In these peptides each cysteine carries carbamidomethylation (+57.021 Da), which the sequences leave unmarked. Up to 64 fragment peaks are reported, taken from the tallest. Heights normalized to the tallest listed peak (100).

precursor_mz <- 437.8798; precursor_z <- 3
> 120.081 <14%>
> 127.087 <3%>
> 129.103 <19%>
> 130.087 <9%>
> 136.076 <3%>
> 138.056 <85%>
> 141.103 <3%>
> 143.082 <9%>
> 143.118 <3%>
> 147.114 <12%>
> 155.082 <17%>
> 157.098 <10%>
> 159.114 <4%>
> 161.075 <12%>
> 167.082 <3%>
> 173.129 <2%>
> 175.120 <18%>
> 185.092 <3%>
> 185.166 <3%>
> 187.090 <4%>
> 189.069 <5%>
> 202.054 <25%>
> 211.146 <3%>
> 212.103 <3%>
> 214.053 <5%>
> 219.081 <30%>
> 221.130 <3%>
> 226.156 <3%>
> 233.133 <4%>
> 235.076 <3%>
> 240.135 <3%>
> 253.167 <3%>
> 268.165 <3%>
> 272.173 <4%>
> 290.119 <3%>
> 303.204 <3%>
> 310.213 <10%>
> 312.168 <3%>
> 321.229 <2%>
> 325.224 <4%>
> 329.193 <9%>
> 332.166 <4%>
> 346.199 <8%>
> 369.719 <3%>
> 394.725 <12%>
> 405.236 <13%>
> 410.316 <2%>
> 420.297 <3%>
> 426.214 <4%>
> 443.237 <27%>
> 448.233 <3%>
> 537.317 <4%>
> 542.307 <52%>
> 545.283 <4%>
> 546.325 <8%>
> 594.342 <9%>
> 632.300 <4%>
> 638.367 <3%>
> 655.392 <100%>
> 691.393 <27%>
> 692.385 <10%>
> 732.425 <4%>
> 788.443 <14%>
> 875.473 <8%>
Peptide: GMTM(ox)SPPGPHGVK (confidence 98%)
PTMs: oxidation on M4; Chemical formula: C55H90N16O17S2; Theoretical neutral mass: 1310.6111 Da; Precursor mass error: +4.9 ppm; Cleavages seen: 9 of 12; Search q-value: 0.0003; From protein: Aconitate hydratase 1 (ACO1, Q42560); Position in protein: 655-667; Species: Arabidopsis thaliana; Observed mass: 1310.618 Da; Residues whose order the peaks leave open: G1-M2, P9-H10, G11-V12
Assignments: y7+ (691.393), y1-H2O+ (129.103), y8+ (788.443), y8++ (394.725), a2+ (161.075), y1+ (147.114), y1-NH3+ (130.087), y6+ (594.342), y9+ (875.473), y7++ (346.199), b2+ (189.069), y5+ (537.317), y3+ (303.204), b3+ (290.119)

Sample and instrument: The biological material was derived from Arabidopsis thaliana. The sample: strain: Col-0; genotype: wild type; material: seedlings (cotyledons); treatment: none (no lincomycin); time: 6 days after sowing; extract: soluble protein fraction. Peptides were generated by digestion with trypsin. MS used: Q Exactive.